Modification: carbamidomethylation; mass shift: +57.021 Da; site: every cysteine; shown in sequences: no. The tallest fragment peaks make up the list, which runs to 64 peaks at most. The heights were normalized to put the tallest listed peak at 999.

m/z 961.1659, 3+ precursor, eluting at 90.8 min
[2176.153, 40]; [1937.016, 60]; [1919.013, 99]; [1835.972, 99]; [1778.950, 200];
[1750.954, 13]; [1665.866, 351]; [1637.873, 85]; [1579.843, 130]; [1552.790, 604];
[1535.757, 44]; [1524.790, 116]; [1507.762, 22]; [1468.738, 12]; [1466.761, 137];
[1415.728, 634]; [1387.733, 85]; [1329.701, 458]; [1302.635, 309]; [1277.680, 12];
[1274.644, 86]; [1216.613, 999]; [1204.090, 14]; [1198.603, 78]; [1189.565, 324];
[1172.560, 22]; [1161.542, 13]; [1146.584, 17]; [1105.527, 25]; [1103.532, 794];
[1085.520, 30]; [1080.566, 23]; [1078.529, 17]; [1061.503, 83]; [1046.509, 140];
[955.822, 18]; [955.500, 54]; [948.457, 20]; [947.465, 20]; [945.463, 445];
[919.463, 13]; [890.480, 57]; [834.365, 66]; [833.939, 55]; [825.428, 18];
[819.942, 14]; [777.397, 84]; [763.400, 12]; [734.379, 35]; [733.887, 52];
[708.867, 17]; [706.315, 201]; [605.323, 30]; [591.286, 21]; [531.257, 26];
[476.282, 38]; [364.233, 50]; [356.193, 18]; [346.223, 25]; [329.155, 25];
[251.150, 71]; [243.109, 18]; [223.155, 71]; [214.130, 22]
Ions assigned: {"1216.613": "y11+", "1103.532": "y10+", "1415.728": "b12+", "1552.790": "b13+", "1329.701": "y12+", "945.463": "y8+", "1665.866": "b14+", "1189.565": "b10+", "1302.635": "b11+", "706.315": "b6+", "1778.950": "b15+", "1046.509": "y9+", "1466.761": "y13+", "1579.843": "y14+", "1524.790": "a13+", "1919.013": "b17-H2O+", "1835.972": "b16+", "1274.644": "a11+", "1637.873": "a14+", "1387.733": "a12+", "1061.503": "b9+", "1198.603": "y11-H2O+", "223.155": "internal LH-CO", "251.150": "internal LH", "834.365": "b7+", "1937.016": "b17+", "955.500": "prec-NH3+++", "733.887": "y13++", "364.233": "internal ILH", "1535.757": "b13-NH3+", "2176.153": "y19+", "476.282": "y4+", "734.379": "y6+", "1085.520": "y10-H2O+", "605.323": "y5+", "531.257": "b9++", "329.155": "b3+", "214.130": "b2+", "591.286": "b5+", "947.465": "b8+", "356.193": "internal QLN", "243.109": "internal NQ", "919.463": "a8+", "1750.954": "a15+"}
Possible sequences: {"GRDYVDQLNQILHILGTPNEETLSR": "confident, 99%"}
Formula: C124H201N37O42; Mass error: +1.0 ppm; Share of listed intensity explained: 94%; Bond coverage: 18 of 24; Protein: Mitogen-activated protein kinase (mak1, A0A8S8ZXR9); Residues: 231-255; Stretches of unproven order: G1-R2, Y4-V5, P18-N19, T22-R25

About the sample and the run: The sample was obtained from Sordaria macrospora. Experimental condition: strain: R19027 (wild type); genotype: wild type; genome: PRJNA391581; material: mycelium; time: 7 days; medium: BMM liquid medium; method: trypsin digestion, pH 8. The peptides come from proteins digested with trypsin.